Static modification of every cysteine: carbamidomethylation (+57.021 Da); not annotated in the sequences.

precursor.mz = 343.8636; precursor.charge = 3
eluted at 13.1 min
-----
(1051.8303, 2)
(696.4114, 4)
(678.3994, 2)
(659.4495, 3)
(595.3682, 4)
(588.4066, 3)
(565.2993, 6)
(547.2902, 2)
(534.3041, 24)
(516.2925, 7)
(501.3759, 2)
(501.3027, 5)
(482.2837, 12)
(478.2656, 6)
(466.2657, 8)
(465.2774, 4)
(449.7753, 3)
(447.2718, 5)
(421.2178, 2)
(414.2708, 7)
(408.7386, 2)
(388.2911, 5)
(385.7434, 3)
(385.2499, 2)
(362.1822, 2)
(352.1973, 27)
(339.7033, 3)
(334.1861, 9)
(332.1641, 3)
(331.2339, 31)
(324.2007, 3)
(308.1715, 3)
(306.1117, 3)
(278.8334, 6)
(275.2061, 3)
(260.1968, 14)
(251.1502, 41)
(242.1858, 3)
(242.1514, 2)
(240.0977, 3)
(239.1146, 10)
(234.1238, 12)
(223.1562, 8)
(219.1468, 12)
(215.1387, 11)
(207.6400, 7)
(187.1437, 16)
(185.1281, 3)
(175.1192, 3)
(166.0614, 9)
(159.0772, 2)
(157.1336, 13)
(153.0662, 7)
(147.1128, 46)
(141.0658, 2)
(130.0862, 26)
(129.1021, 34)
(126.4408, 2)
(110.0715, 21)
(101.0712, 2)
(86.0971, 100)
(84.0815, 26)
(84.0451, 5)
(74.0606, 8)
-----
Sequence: LHTLSM[+15.9949]AIK
Confidence in the match: 99%
Monoisotopic mass: 1028.5689 Da
Error: +0.1 ppm
Species: Sordaria macrospora
Observed mass: 1028.569 Da
Residues the ladder does not order: L1-H2
Matched peaks: 74.0606 -> y1^2, 84.0815 -> Imm-K-NH3, 86.0971 -> Imm-L/I, 110.0715 -> Imm-H, 129.1021 -> y1-H2O, 130.0862 -> y1-NH3, 147.1128 -> y1, 157.1336 -> internal-AI-CO, 185.1281 -> internal-AI, 187.1437 -> internal-TL-CO, 215.1387 -> internal-TL, 223.1562 -> a2, 239.1146 -> internal-HT, 242.1858 -> y2-H2O, 251.1502 -> b2, 260.1968 -> y2, 306.1117 -> internal-SM[+15.9949]A, 324.2007 -> a3, 331.2339 -> y3, 332.1641 -> internal-M[+15.9949]AI, 334.1861 -> b3-H2O, 352.1973 -> b3, 414.2708 -> y4-CH4SO, 447.2718 -> b4-H2O, 465.2774 -> b4, 478.2656 -> y4, 501.3027 -> y5-CH4SO, 534.3041 -> b5-H2O, 547.2902 -> y5-H2O, 565.2993 -> y5
Likely interfering peptide: LEQASILKK (3+, m/z 343.88): 275.2061 -> y2, 388.2911 -> y3, 501.3759 -> y4, 588.4066 -> y5, 659.4495 -> y6

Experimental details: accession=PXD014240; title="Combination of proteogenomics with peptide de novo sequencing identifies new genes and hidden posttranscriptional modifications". Sample from Sordaria macrospora. The peptides come from proteins digested with trypsin.